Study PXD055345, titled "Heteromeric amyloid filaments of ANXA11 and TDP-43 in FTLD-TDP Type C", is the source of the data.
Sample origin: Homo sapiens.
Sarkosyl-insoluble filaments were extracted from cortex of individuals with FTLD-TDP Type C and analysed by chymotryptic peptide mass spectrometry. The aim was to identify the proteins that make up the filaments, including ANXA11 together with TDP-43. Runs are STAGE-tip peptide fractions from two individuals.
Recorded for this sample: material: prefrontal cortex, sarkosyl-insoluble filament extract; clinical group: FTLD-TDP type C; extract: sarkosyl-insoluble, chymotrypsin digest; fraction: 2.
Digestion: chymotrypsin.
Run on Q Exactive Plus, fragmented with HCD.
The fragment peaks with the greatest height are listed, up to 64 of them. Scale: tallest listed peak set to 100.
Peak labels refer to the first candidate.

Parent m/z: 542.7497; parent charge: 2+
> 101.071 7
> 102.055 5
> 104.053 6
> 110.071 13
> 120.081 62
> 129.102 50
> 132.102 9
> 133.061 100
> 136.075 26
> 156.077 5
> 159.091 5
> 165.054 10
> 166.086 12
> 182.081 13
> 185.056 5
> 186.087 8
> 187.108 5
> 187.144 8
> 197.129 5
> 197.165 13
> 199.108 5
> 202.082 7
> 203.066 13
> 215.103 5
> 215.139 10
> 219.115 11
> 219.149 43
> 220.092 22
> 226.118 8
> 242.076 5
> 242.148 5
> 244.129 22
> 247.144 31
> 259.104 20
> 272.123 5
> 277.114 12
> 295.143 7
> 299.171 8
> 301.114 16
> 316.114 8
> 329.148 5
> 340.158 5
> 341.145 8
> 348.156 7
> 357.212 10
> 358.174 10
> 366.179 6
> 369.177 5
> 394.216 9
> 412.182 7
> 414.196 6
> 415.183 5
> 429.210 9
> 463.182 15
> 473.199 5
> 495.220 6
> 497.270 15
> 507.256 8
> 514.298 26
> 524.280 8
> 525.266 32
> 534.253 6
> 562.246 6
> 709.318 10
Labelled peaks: 133.061 = y1, 220.092 = y2, 277.114 = y3, 247.144 = b2, 394.216 = b3, 709.318 = b6, 202.082 = y2-H2O, 203.066 = y2-NH3, 259.104 = y3-H2O, 358.174 = y4-H2O, 473.199 = y5-H2O, 219.149 = a2, 187.108 = internal DV-CO, 215.103 = internal DV, 226.118 = internal VGS-H2O, 244.129 = internal VGS, 272.123 = internal DVG, 295.143 = internal FF, 316.114 = internal AED, 348.156 = internal FAE, 366.179 = internal FFA, 415.183 = internal AEDV, 463.182 = internal FAED, 495.220 = internal FFAE, 102.055 = E immonium, 120.081 = F immonium
Putative IDs:
1) VFFAEDVGSN (99%)
Modified residues: none | Elemental formula: C49H69N11O17 | Calculated mass: 1083.4873 Da | Cleavages seen: 6 of 9 | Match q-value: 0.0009 | Species: Homo sapiens | Measured neutral mass: 1083.485 Da | Order not shown by the fragments: V1-F2, A4-D6